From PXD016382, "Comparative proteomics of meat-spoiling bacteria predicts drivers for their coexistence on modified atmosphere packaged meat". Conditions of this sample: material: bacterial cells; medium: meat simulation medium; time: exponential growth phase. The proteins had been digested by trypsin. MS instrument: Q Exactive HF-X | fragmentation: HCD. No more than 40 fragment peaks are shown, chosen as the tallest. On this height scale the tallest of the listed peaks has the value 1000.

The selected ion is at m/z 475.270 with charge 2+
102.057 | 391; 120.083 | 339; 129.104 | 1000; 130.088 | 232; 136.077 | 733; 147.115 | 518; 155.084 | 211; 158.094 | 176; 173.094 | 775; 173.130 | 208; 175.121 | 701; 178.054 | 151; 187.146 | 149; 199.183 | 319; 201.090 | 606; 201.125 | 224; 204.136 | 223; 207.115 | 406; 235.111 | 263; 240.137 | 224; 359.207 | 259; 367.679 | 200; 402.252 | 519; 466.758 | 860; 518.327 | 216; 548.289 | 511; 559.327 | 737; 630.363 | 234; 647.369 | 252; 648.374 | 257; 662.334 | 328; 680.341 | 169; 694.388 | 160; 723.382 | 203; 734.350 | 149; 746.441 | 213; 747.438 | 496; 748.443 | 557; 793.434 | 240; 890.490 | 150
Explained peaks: {"immonium Y": 136.077, "y1-NH3": 158.094, "y1": 175.121, "y3": 402.252, "precursor-NH3^2": 466.758, "b4": 548.289, "b5": 662.334, "y5": 680.341, "y6": 793.434}
Likeliest peptide: RLYDNIR - 99%
Modifications: none
Chemical formula: C41H68N14O12
Monoisotopic mass: 948.5141 Da
Protein match: HAD-IC family P-type ATPase (KII88_06165, A0AB35FZG1)
Residues: 687-693
Taxon: Leuconostoc gelidum
Order taken from the database: Y3-D4